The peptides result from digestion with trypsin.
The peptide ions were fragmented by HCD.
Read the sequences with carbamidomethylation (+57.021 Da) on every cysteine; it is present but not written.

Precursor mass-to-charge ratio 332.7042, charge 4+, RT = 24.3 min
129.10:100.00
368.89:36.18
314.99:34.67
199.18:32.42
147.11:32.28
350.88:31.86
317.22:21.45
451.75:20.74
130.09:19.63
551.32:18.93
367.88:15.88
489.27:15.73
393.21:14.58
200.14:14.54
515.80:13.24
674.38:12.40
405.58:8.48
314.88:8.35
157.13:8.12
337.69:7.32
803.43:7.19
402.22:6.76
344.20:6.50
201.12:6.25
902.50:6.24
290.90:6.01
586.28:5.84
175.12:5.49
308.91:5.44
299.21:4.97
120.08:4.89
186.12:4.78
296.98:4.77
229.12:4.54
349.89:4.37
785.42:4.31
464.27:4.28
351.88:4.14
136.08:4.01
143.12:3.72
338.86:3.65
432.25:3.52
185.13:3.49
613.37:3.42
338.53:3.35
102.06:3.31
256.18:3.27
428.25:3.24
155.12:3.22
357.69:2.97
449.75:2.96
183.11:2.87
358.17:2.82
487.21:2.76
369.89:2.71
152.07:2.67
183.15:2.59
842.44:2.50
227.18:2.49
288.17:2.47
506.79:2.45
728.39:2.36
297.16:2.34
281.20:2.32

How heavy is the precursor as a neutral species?
Subtract 1.00728 from the m/z and multiply the result by 4: 1326.788 Da.

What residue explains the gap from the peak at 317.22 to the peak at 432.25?
The gap equals 115.03 and corresponds to asparagine (N) with deamidation, which has a residue mass of 115.03.

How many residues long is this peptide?
13 residues in total.

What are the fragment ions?
147.11 -> y1 +K, 317.22 -> y3 +GI, 432.25 -> y4 +N(deam), 489.27 -> y5 +G, 674.38 -> y7 +GK, 337.69 -> y7²⁺, 803.43 -> y8 +E, 402.22 -> y8²⁺, 902.50 -> y9 +V, 451.75 -> y9²⁺, 515.80 -> y10²⁺ +K, 344.20 -> y10³⁺, 551.32 -> y11²⁺ +A, 367.88 -> y11³⁺, 405.58 -> y12³⁺ +I, 227.18 -> b2 +LI, 129.10 -> y1-H2O, 130.09 -> y1-NH3, 299.21 -> y3-H2O, 785.42 -> y8-H2O, 393.21 -> y8-H2O²⁺, 506.79 -> y10-H2O²⁺, 199.18 -> a2, 157.13 -> internal IA-CO, 185.13 -> internal IA, 186.12 -> internal GK, 200.14 -> internal AK, 201.12 -> internal VE-CO, 229.12 -> internal VE, 358.17 -> internal GKGN(deam), 428.25 -> internal AKVE, 102.06 -> immonium E

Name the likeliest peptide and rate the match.
LIAKVEGKGN(deam)GIK
How sure: high

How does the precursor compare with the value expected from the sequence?
We calculate m/z 332.7041, so the error is +0.4 ppm.